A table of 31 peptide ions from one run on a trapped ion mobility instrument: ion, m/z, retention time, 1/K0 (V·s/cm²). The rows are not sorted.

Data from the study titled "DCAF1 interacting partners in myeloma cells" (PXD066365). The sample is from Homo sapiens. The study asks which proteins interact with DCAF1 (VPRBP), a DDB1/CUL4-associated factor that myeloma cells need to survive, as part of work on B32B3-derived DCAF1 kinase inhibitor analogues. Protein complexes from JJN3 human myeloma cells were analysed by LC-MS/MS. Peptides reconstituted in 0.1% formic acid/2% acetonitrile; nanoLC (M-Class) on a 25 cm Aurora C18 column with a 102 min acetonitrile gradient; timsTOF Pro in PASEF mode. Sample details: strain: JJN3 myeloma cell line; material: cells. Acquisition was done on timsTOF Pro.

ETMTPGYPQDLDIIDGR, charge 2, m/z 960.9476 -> 1/K0 1.119, RT 91.1 min
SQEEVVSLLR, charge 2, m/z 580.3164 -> 1/K0 0.878, RT 69.1 min
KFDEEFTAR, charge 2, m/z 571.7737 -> 1/K0 0.861, RT 43.2 min
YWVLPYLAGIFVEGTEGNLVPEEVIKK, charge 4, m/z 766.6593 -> 1/K0 1.019, RT 117.2 min
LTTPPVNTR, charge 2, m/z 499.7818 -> 1/K0 0.820, RT 39.7 min
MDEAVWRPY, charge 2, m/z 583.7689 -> 1/K0 0.861, RT 72.0 min
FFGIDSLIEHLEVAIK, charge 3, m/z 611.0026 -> 1/K0 0.899, RT 115.4 min
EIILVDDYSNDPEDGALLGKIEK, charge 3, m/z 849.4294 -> 1/K0 1.040, RT 95.0 min
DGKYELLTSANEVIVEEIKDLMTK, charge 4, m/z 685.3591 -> 1/K0 0.925, RT 115.0 min
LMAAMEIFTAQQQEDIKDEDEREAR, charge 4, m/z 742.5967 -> 1/K0 0.940, RT 85.2 min
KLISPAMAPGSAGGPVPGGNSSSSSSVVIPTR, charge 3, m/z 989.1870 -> 1/K0 0.960, RT 76.2 min
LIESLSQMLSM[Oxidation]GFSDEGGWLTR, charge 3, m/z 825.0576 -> 1/K0 0.954, RT 113.4 min
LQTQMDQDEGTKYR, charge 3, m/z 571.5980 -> 1/K0 0.817, RT 39.8 min
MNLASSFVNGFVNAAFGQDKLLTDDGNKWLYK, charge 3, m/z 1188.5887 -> 1/K0 1.213, RT 112.6 min
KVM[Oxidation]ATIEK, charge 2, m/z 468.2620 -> 1/K0 0.808, RT 34.3 min
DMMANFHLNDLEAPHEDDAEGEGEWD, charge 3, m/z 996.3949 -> 1/K0 0.984, RT 99.1 min
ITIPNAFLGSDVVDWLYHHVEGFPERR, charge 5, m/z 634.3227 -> 1/K0 0.884, RT 111.7 min
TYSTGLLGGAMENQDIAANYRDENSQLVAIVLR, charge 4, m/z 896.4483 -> 1/K0 1.087, RT 105.3 min
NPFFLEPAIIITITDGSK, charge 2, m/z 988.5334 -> 1/K0 1.152, RT 114.0 min
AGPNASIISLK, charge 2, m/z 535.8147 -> 1/K0 0.873, RT 61.4 min
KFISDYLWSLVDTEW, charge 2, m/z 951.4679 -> 1/K0 1.119, RT 117.5 min
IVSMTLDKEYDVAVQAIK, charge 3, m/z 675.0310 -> 1/K0 0.911, RT 91.5 min
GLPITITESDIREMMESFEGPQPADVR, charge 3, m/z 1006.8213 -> 1/K0 1.134, RT 111.8 min
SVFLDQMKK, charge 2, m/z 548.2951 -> 1/K0 0.867, RT 47.4 min
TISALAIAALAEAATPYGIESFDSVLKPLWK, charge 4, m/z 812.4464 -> 1/K0 1.074, RT 118.8 min
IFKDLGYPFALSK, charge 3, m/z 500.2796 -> 1/K0 0.812, RT 87.2 min
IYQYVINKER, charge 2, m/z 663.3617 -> 1/K0 0.975, RT 43.7 min
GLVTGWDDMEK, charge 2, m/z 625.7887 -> 1/K0 0.916, RT 62.6 min
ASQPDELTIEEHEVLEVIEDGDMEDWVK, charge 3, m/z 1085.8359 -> 1/K0 1.084, RT 114.5 min
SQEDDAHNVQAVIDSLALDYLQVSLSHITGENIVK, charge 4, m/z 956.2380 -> 1/K0 1.112, RT 117.9 min
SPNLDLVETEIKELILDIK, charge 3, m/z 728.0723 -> 1/K0 0.937, RT 117.2 min